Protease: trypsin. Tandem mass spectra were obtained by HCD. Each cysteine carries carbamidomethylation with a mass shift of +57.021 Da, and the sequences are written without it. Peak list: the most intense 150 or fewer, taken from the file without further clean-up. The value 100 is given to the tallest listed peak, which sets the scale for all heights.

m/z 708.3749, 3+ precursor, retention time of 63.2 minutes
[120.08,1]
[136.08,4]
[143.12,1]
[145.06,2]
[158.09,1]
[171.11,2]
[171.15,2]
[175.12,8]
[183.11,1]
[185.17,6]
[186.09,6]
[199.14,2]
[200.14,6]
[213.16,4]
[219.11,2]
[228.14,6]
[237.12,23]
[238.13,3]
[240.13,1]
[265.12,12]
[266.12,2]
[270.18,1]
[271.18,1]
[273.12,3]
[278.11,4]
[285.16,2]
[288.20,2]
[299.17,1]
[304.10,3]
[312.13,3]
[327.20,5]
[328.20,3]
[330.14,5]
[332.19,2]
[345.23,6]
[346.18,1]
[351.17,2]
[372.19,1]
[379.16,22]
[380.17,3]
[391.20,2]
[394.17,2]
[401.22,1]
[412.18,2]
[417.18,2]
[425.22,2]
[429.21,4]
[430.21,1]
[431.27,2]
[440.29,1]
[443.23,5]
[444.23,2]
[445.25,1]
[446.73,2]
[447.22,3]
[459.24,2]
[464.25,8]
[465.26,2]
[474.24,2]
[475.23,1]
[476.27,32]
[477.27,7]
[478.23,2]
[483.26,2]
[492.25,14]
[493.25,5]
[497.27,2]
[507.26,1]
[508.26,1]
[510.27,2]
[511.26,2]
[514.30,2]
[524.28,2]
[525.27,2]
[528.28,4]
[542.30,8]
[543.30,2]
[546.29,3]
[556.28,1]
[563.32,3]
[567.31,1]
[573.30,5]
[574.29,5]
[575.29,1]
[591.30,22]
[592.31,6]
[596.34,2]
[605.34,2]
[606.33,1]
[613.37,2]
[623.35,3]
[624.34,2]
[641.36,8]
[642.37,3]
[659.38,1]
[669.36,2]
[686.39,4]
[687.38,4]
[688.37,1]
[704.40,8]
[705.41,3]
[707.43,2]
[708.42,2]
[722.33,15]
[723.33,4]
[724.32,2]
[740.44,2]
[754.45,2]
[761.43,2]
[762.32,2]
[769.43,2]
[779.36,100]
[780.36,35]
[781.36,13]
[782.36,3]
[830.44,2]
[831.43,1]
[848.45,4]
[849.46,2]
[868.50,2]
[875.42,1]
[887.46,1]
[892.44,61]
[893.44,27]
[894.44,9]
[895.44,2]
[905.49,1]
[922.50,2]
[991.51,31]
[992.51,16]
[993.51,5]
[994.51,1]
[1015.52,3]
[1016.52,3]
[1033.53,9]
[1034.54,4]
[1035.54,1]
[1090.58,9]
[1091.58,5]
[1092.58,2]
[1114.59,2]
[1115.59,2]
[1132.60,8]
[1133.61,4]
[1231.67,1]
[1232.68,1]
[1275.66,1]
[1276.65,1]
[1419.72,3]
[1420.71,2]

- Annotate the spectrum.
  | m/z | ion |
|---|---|
| 136.08 | Y immonium |
| 143.12 | int. LG-CO |
| 145.06 | int. GS |
| 158.09 | y1-NH3 |
| 171.11 | int. LG |
| 171.15 | int. VV-CO |
| 175.12 | y1 |
| 185.17 | int. IV-CO |
| 186.09 | int. GQ |
| 199.14 | int. VV |
| 200.14 | int. NI-CO |
| 213.16 | int. IV |
| 228.14 | int. NI |
| 237.12 | a2 |
| 238.13 | a2 13C |
| 265.12 | b2 |
| 266.12 | b2 13C |
| 270.18 | int. VLG |
| 271.18 | y2-NH3 |
| 273.12 | int. SGQ |
| 278.11 | int. YN |
| 285.16 | int. GQV |
| 288.20 | y2 |
| 304.10 | int. GMD |
| 327.20 | int. NIV |
| 328.20 | y3-NH3 |
| 330.14 | int. GSGQ |
| 345.23 | y3 |
| 351.17 | a3 |
| 372.19 | int. SGQV |
| 379.16 | b3 |
| 380.17 | b3 13C |
| 391.20 | int. YNI |
| 417.18 | int. LGMD |
| 440.29 | int. NIVL |
| 446.73 | y8++ |
| 459.24 | y4-NH3 |
| 464.25 | a4 |
| 465.26 | a4 13C |
| 474.24 | b4-H2O |
| 476.27 | y4 |
| 477.27 | y4 13C |
| 492.25 | b4 |
| 493.25 | b4 13C |
| 573.30 | b5-H2O |
| 574.29 | b5-NH3 |
| 575.29 | b5-NH3 13C |
| 686.39 | b6-H2O |
| 704.40 | b6 |
| 705.41 | b6 13C |
| 722.33 | y6 |
| 723.33 | y6 13C |
| 779.36 | y7 |
| 780.36 | y7 13C |
| 781.36 | y7 13C2 |
| 782.36 | y7 13C3 |
| 830.44 | b8-H2O |
| 831.43 | b8-NH3 |
| 848.45 | b8 |
| 849.46 | b8 13C |
| 887.46 | b9-H2O |
| 892.44 | y8 |
| 893.44 | y8 13C |
| 894.44 | y8 13C2 |
| 895.44 | y8 13C3 |
| 991.51 | y9 |
| 992.51 | y9 13C |
| 993.51 | y9 13C2 |
| 994.51 | y9 13C3 |
| 1015.52 | b10-H2O |
| 1016.52 | b10-H2O 13C |
| 1033.53 | b10 |
| 1034.54 | b10 13C |
| 1035.54 | b10 13C2 |
| 1090.58 | y10 |
| 1091.58 | y10 13C |
| 1092.58 | y10 13C2 |
| 1114.59 | b11-H2O |
| 1115.59 | b11-NH3 |
| 1132.60 | b11 |
| 1133.61 | b11 13C |
| 1231.67 | b12 |
| 1232.68 | b12 13C |
| 1275.66 | y12 |
| 1276.65 | y12 13C |
| 1419.72 | y14 |

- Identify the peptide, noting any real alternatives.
  TYNIVLGSGQVVLGMDMGLR (99%)

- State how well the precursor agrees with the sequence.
  The error is +5.4 ppm relative to the theoretical m/z of 708.3711.

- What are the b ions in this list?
  b2, b3, b4, b6, b8, b10, b11 and b12.

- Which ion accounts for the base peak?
  At m/z 779.36 the ion is y7, which denotes the last 7 residues (GMDMGLR), charge 1+.

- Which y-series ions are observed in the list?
  y1, y2, y3, y4, y6, y7, y8, y9, y10, y12 and y14.